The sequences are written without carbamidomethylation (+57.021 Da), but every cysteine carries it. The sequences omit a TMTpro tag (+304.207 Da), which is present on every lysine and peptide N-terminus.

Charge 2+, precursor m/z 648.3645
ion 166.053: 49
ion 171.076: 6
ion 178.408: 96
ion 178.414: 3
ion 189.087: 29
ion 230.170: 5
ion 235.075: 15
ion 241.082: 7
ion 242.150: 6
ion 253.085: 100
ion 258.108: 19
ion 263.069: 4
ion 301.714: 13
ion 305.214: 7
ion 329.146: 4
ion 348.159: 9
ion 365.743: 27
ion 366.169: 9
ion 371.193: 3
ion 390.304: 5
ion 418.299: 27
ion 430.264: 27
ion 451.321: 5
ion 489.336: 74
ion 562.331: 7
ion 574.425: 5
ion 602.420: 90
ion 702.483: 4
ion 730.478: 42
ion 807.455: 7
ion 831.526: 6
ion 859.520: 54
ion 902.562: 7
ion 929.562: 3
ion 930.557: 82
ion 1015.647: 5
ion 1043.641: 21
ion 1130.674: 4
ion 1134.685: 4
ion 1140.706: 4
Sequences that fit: {"LAIQEALSM[Oxidation]": "very high"}
Modifications: oxidation on M9 | Monoisotopic mass: 1294.7127 Da | Backbone bonds with an ion: 8 of 8 | From protein: Proteasome adapter and scaffold protein ECM29 (ECPAS, Q5VYK3) | Location: 457-465 | Organism: Homo sapiens | Residues the ladder does not order: none
What each peak is:
166.053  y1
189.087  y2-CH4SO
235.075  y2-H2O
242.150  int. IQ
253.085  y2
258.108  int. QE
305.214  cleaved tag
329.146  int. QEA
348.159  y3-H2O
366.169  y3
371.193  int. IQE
390.304  a1
418.299  b1
489.336  b2
574.425  a3
602.420  b3
702.483  a4
730.478  b4
831.526  a5
859.520  b5
902.562  a6
930.557  b6
1015.647  a7
1043.641  b7
1130.674  b8

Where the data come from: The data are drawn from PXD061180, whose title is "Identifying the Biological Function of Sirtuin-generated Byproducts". Organism: Homo sapiens. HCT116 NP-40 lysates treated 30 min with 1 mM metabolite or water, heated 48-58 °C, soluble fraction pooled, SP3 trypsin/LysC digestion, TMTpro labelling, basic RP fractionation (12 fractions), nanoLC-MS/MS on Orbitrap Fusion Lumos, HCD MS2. Recorded for this sample: strain: HCT116; material: cell lysate; extract: soluble fraction after 48-58 °C heat gradient; multiplexed treatments: water control, O-acetyl-ADP-ribose, ADP-ribose, nicotinamide, NAD, AMP (1 mM each). The digestion used trypsin. Spectra were recorded on Orbitrap Fusion Lumos using HCD fragmentation.